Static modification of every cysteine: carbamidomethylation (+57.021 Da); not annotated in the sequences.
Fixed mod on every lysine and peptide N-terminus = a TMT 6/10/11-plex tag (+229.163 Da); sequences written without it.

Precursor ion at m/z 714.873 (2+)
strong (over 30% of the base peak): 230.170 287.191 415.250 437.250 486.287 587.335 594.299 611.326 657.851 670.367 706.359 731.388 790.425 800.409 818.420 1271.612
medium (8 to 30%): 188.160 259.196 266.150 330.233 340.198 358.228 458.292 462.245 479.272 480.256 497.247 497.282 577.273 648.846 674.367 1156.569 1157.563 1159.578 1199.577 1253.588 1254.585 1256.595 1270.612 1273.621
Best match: GAGATSGSPPAGRN - 0.99
Modifications: only the fixed ones; Monoisotopic mass: 1427.7320 Da; Bond coverage: 9 of 13; Protein match: Methylated-DNA--protein-cysteine methyltransferase (MGMT, P16455); Organism: Homo sapiens; Precursor neutral mass: 1427.731 Da; Residues the ladder does not order: P9-R13
Explained peaks:
- tag ion, 230.170
- a1+, 259.196
- PPA internal, 266.150
- b1+, 287.191
- a2+, 330.233
- b2+, 358.228
- b3+, 415.250
- a4+, 458.292
- PPAGR internal, 479.272
- b4+, 486.287
- y5-NH3+, 497.247
- b5+, 587.335
- y6-NH3+, 594.299
- y6+, 611.326
- b13++, 648.846
- b6+, 674.367
- p-NH3++, 706.359
- b7+, 731.388
- a8+, 790.425
- b8-H2O+, 800.409
- b8+, 818.420

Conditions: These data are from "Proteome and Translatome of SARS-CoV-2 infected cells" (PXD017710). Organism: Homo sapiens. Conditions of this sample: run type: fraction series; material: cells; fraction: 3. enzyme=trypsin. The measurements used Q Exactive HF as the mass spectrometer and HCD for fragmentation.